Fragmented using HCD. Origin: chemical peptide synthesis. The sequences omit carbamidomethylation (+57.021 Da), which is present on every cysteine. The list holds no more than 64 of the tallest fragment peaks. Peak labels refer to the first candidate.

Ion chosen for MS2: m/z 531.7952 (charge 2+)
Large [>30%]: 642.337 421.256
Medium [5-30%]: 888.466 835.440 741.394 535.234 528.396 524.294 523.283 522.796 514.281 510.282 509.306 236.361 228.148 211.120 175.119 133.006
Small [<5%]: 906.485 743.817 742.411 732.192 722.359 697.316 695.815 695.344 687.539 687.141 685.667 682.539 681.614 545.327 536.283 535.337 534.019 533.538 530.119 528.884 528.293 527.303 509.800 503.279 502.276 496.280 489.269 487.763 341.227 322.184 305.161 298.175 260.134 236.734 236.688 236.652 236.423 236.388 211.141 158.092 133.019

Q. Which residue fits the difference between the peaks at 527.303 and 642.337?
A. Here the gap is 115.034, a match for aspartate (D) with its residue mass of 115.027.

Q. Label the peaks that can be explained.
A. 642.337: b(5); 421.256: y(3); 523.283: p-NH3^2+; 175.119: y(1); 888.466: b(7); 835.440: y(6); 510.282: b(4)-NH3; 522.796: p-H2O^2+; 741.394: b(6); 228.148: b(2); 509.306: b(4)-H2O; 211.120: b(2)-NH3; 722.359: y(5); 536.283: y(4); 305.161: y(2)-NH3; 496.280: y(7)^2+; 527.303: b(4); 322.184: y(2); 487.763: y(7)-NH3^2+; 158.092: y(1)-NH3; 341.227: b(3); 260.134: y(4)-NH3^2+

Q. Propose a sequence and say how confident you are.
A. ARLWDVFR
P(correct): 0.99
Other possibilities: -

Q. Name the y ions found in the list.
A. y1, y2, y3, y4, y5, y6 and y7.

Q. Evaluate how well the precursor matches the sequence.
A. Compared with the calculated m/z (531.7958), the error amounts to -1.1 ppm.

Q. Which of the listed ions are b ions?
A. b2, b3, b4, b5, b6 and b7.

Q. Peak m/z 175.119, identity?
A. The identity of the m/z 175.119 peak is y(1): the last residue (R), charge 1+.